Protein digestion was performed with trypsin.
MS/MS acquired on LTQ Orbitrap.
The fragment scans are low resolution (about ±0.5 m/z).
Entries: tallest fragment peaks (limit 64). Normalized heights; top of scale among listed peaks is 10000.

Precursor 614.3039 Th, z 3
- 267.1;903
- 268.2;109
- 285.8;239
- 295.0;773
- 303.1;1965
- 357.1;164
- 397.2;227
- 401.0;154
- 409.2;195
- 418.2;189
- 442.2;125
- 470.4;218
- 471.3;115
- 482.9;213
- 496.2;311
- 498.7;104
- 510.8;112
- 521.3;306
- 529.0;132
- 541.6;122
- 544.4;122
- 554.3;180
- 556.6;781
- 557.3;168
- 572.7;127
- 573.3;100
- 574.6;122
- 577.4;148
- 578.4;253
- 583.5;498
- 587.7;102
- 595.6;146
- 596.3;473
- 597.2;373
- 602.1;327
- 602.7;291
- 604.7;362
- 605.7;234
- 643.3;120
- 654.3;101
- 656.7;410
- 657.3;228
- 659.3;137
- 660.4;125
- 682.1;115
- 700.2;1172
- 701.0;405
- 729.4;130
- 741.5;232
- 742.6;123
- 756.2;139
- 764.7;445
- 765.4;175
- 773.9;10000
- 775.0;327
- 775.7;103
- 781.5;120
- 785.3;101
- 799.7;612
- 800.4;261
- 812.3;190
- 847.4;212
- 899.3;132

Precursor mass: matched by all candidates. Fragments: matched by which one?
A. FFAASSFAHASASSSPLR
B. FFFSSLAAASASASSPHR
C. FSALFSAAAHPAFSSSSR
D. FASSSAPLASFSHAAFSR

The answer is B. Matched b and y ions: 4 for A, 18 for B, 2 for C and 5 for D.

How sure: 0.99
Peak identities: 267.1 (a2), 496.2 (y4), 521.3 (y11++), 700.2 (y15++), 741.5 (y7), 742.6 (y7 M+1), 773.9 (y16++), 800.4 (b7), 847.4 (y17++)